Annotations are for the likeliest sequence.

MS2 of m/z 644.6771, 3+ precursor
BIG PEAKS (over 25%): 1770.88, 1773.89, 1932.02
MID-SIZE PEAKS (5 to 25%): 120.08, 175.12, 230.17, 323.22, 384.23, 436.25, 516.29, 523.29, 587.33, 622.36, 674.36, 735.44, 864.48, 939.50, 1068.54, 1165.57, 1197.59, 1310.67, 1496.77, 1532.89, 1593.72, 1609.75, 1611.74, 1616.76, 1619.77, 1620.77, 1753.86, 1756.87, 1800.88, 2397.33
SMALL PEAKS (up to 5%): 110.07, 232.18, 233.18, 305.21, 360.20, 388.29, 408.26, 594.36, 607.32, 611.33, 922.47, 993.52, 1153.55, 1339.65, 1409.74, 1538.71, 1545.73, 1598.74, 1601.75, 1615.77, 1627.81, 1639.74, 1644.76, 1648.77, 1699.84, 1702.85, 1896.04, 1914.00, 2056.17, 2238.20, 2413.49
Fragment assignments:
175.12: y1 +R
384.23: y3^2 +C[Carbamidomethyl]K[TMTpro]
939.50: y5 +GD
1068.54: y6 +E
1197.59: y7 +E
1310.67: y8 +I
1409.74: y9 +V
1496.77: y10 +S
436.25: b1 +[TMTpro]-M
523.29: b2 +S
622.36: b3 +V
735.44: b4 +I
864.48: b5 +E
993.52: b6 +E
1165.57: b8 +GD
922.47: y5-NH3
408.26: a1
594.36: a3
1932.02: parent
305.21: whole tag
What it could be:
* [TMTpro]-MSVIEEGDC[Carbamidomethyl]K[TMTpro]R 0.99
Molecular formula: C68[13C]14H140N18[15N]4O26S2 | Matched intensity: 35% | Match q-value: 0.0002 | Protein: Glycogen phosphorylase, brain form (Pygb, P53534) | Organism: Rattus norvegicus | Measured neutral mass: 1931.009 Da | Order taken from the database: G7-D8, C9-K10

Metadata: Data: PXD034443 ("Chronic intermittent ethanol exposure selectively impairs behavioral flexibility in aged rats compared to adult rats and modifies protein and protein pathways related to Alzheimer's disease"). Derived from Rattus norvegicus. Young adult (8 weeks) and aged (70 weeks) rats received ethanol or water by gavage every other day ten times, then were tested for spatial memory and behavioral flexibility. Hippocampal proteomes and phosphoproteomes were compared between ethanol- and water-treated rats within each age group using TMTpro multiplexing, with one plex per age group fractionated into many runs. Recorded for this sample: material: hippocampus; time: aged (70 weeks old at start); tmt mix: ethanol gavage and water gavage rats; fraction: 24. Cleaved with trypsin. The spectra were recorded on Q Exactive HF.